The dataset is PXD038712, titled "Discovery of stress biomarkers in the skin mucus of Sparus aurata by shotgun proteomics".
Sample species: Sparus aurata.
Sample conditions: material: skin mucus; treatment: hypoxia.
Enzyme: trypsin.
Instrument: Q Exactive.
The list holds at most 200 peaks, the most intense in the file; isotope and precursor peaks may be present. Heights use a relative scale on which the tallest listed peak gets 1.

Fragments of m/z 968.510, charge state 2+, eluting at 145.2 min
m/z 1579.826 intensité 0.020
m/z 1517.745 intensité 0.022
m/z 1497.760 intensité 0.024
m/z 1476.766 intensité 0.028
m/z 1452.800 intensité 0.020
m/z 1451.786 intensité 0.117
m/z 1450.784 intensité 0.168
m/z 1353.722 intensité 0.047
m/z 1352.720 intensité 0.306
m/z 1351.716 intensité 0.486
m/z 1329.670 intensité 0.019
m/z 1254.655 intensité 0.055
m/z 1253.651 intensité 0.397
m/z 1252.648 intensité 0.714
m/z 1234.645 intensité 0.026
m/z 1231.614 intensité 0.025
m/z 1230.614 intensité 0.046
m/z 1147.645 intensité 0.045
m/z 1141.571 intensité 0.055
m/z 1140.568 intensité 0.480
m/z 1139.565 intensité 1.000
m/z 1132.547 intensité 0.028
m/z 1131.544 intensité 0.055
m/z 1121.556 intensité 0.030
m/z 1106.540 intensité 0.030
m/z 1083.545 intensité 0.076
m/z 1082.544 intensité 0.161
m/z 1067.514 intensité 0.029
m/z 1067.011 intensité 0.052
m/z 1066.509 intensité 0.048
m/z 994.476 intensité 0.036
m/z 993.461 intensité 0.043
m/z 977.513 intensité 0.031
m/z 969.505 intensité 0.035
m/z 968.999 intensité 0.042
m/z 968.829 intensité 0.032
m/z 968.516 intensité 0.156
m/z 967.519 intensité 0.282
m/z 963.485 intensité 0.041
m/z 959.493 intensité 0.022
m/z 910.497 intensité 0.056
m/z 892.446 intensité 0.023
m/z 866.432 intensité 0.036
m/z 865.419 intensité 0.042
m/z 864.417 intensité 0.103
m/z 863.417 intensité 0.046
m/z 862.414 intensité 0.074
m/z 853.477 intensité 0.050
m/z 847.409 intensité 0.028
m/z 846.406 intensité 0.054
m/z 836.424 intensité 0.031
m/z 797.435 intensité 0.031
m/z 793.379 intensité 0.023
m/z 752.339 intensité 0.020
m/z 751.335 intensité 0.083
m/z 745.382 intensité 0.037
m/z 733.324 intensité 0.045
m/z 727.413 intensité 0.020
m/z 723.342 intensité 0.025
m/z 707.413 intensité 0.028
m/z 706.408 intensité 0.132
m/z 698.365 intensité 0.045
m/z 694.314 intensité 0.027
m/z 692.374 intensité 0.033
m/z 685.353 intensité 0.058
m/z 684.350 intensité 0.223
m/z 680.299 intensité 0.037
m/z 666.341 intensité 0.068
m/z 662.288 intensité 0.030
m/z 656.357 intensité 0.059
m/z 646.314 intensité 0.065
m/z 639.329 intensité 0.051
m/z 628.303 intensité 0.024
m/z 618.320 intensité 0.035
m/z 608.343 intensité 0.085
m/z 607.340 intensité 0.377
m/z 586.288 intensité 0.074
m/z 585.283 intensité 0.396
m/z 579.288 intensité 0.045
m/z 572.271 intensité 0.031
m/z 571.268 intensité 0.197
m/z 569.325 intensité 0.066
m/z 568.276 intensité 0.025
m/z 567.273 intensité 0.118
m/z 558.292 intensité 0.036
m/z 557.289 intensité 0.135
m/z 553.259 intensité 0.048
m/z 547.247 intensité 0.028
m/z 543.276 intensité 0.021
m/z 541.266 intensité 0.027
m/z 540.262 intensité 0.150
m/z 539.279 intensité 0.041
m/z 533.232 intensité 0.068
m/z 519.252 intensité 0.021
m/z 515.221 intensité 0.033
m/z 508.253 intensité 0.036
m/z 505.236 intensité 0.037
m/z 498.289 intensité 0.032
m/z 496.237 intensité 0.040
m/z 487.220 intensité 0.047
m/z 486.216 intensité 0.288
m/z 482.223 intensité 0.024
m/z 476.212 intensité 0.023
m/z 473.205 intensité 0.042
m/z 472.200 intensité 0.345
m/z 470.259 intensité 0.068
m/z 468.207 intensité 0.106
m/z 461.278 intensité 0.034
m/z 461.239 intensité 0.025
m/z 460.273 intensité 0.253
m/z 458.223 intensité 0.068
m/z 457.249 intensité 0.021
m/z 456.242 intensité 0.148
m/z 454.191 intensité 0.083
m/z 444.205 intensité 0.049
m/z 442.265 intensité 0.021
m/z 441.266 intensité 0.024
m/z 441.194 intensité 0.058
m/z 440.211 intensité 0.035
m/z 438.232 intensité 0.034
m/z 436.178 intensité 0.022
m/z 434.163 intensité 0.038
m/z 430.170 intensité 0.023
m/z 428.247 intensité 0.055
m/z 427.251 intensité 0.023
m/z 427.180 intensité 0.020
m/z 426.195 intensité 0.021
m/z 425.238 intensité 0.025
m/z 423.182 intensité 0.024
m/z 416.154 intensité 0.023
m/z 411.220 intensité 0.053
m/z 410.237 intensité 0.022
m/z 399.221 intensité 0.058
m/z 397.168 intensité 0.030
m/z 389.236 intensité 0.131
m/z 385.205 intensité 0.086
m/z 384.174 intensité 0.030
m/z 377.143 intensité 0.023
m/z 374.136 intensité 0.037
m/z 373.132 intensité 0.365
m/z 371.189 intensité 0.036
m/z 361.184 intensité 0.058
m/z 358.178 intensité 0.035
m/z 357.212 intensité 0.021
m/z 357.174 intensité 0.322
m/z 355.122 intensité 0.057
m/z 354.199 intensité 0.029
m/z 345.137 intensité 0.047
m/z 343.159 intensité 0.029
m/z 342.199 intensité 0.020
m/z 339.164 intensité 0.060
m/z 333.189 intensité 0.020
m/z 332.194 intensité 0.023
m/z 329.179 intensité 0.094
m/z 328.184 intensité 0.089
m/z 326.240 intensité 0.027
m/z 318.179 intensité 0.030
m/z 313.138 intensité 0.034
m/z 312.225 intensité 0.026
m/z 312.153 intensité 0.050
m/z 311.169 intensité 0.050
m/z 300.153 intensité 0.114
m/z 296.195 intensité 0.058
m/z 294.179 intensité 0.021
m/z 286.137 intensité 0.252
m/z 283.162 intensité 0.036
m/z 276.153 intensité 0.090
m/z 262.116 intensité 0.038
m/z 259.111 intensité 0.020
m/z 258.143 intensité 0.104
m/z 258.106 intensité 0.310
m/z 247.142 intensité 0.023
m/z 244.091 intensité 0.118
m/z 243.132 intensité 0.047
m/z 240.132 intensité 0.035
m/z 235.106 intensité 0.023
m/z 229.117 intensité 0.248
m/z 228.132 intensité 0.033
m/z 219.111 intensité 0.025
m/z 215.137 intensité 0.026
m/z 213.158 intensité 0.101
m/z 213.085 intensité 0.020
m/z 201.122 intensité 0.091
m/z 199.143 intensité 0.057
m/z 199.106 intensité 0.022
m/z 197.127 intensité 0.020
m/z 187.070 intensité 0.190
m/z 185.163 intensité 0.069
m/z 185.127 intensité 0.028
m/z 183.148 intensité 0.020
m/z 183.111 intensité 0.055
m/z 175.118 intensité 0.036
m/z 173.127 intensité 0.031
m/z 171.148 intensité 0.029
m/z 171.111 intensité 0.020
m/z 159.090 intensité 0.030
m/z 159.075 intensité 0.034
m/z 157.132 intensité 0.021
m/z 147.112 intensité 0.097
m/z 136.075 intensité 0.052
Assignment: LDAGEVVIGDGGFVFALEK
Match probability: 0.99
Lower-ranked matches: none close
Theoretical neutral mass: 1934.9989 Da
Backbone bonds with an ion: 16 of 18
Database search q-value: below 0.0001
Labelled peaks: 147.112 (y1), 276.153 (y2), 389.236 (y3), 460.273 (y4), 607.340 (y5), 706.408 (y6), 853.477 (y7), 910.497 (y8), 1082.544 (y10), 1139.565 (y11), 1252.648 (y12), 1351.716 (y13), 1450.784 (y14), 1579.826 (y15), 229.117 (b2), 300.153 (b3), 357.174 (b4), 486.216 (b5), 585.283 (b6), 684.350 (b7), 797.435 (b8), 1329.670 (b14), 258.143 (y2-H2O), 442.265 (y4-H2O), 1121.556 (y11-H2O), 1234.645 (y12-H2O), 618.320 (y12-NH3^2), 339.164 (b4-H2O), 468.207 (b5-H2O), 567.273 (b6-H2O), 666.341 (b7-H2O), 201.122 (a2), 329.179 (a4), 458.223 (a5), 557.289 (a6), 656.357 (a7), 959.493 (prec-H2O^2), 157.132 (internal AL-CO), 159.075 (internal DA-CO), 171.111 (internal IG), 171.148 (internal VV-CO), 185.127 (internal AL), 185.163 (internal VI-CO), 187.070 (internal DA), 199.143 (internal VV), 213.158 (internal VI), 215.137 (internal LE-CO), 219.111 (internal FA), 243.132 (internal LE), 244.091 (internal DAG), 247.142 (internal FV), 258.106 (internal AGE), 262.116 (internal GGF), 286.137 (internal GEV), 312.225 (internal VVI), 318.179 (internal VFA), 328.184 (internal EVV), 332.194 (internal FAL), 343.159 (internal IGDG), 361.184 (internal GGFV), 373.132 (internal DAGE), 377.143 (internal DGGF), 385.205 (internal GEVV), 441.266 (internal EVVI), 461.239 (internal FALE), 259.111 (internal AGE M+1), 358.178 (b4 M+1), 374.136 (internal DAGE M+1), 461.278 (y4 M+1), 487.220 (b5 M+1), 558.292 (a6 M+1), 568.276 (b6-H2O M+1), 586.288 (b6 M+1), 608.343 (y5 M+1), 685.353 (b7 M+1), 707.413 (y6 M+1), 1083.545 (y10 M+1), 1140.568 (y11 M+1), 1141.571 (y11 M+2), 1253.651 (y12 M+1), 1254.655 (y12 M+2), 1352.720 (y13 M+1), 1353.722 (y13 M+2), 1451.786 (y14 M+1), 1452.800 (y14 M+2)